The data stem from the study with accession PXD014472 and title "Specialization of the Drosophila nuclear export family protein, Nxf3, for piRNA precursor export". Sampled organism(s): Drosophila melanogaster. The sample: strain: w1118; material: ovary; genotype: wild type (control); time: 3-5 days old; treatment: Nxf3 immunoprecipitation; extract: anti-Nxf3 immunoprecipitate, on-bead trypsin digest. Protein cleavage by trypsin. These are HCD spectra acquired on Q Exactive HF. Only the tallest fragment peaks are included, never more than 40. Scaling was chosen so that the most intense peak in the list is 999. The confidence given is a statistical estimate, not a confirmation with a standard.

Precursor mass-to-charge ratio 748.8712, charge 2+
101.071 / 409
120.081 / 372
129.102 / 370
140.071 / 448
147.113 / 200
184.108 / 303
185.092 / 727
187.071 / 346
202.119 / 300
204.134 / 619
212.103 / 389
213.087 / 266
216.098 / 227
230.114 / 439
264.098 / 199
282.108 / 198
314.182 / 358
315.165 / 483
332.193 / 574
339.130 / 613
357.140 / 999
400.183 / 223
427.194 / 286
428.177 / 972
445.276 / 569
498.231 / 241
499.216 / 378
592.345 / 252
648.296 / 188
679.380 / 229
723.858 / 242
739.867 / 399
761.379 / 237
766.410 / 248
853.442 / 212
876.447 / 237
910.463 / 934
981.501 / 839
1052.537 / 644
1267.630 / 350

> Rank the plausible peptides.
QTSGAAAGSSSFLQGK
Confidence in the match: 99%

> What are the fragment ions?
[(101.071, "a1"), (120.081, "F immonium"), (129.102, "y1-H2O"), (147.113, "y1"), (202.119, "a2"), (204.134, "y2"), (212.103, "b2-H2O"), (213.087, "b2-NH3"), (216.098, "internal-SGA"), (230.114, "b2"), (314.182, "y3-H2O"), (315.165, "y3-NH3"), (332.193, "y3"), (357.140, "b4-NH3"), (427.194, "b5-H2O"), (428.177, "b5-NH3"), (445.276, "y4"), (498.231, "b6-H2O"), (499.216, "b6-NH3"), (592.345, "y5"), (679.380, "y6"), (739.867, "prec-H2O 2+"), (766.410, "y7"), (853.442, "y8"), (910.463, "y9"), (981.501, "y10"), (1052.537, "y11"), (1267.630, "y14")]

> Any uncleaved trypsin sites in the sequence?
None.

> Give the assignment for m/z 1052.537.
m/z 1052.537 = y11; the last 11 residues (AAGSSSFLQGK), charge 1+.